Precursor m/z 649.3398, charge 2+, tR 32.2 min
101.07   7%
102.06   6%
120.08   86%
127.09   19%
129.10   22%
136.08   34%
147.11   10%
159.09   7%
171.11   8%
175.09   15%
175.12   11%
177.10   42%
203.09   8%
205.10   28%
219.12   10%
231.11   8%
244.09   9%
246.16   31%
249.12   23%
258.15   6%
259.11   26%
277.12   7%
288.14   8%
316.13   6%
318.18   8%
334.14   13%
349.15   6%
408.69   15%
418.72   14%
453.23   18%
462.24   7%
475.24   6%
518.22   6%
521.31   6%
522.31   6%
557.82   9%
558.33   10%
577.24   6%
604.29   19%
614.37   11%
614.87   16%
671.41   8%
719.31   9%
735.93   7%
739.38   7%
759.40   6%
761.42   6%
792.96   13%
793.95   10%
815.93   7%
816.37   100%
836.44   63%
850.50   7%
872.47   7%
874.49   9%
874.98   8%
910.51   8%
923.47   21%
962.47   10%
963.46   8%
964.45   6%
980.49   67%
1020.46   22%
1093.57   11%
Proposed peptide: GFIGSPSMNFLK
Confidence: 99%
Calculated monoisotopic mass: 1296.6536 Da
Bonds covered: 7 of 11
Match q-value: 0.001
Neutral mass: 1296.665 Da
Ions assigned: 147.11 is y1 | 521.31 is y4 | 739.38 is y6 | 836.44 is y7 | 418.72 is y7^2+ | 923.47 is y8 | 980.49 is y9 | 1093.57 is y10 | 205.10 is b2 | 318.18 is b3 | 462.24 is b5 | 129.10 is y1-H2O | 453.23 is y8-H2O^2+ | 962.47 is y9-H2O | 963.46 is y9-NH3 | 1020.46 is b10-H2O | 177.10 is a2 | 171.11 is int. IG | 258.15 is int. IGS | 316.13 is int. PSM | 120.08 is imm F

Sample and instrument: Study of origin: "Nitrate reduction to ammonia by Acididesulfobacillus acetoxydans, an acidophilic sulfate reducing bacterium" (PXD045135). The origin of the sample is Acididesulfobacillus acetoxydans. Experimental condition: strain: DSM 29876; material: cells; medium: anoxic basal medium with glycerol and yeast extract; time: mid-exponential phase; treatment: nitrate as electron acceptor (20 mM nitrate). Enzyme used for proteolysis: trypsin. Run on Orbitrap Exploris 480, fragmented with HCD.